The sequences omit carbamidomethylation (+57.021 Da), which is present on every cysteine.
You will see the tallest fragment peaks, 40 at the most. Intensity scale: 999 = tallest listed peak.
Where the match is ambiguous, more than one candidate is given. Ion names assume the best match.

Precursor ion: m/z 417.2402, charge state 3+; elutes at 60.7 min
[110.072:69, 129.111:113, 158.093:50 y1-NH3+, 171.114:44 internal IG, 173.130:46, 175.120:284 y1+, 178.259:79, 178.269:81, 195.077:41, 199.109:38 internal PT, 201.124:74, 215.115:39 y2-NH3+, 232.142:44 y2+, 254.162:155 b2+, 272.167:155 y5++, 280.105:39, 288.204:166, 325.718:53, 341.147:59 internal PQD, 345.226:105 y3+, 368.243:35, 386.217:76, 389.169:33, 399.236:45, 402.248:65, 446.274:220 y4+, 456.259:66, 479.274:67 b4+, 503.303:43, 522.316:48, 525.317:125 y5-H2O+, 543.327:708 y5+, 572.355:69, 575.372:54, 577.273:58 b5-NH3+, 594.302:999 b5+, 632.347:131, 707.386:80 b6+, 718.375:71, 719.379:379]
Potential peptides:
1) RPPQDIPTIGR [99%]
Modifications: none
Calculated mass: 1248.6939 Da
Error: +3.9 ppm
Explained intensity: 63%
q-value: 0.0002
Protein match: Glyoxalase protein (RHE_CH01178, Q2KB03)
Location: 98-108
Species: Rhizobium etli
Observed mass: 1248.699 Da

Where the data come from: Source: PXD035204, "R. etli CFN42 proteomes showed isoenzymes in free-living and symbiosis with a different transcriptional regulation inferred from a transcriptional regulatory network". In terms of species, the sample is from Rhizobium etli CFN 42. Digestion: trypsin. Recorded with HCD fragmentation (instrument: LTQ).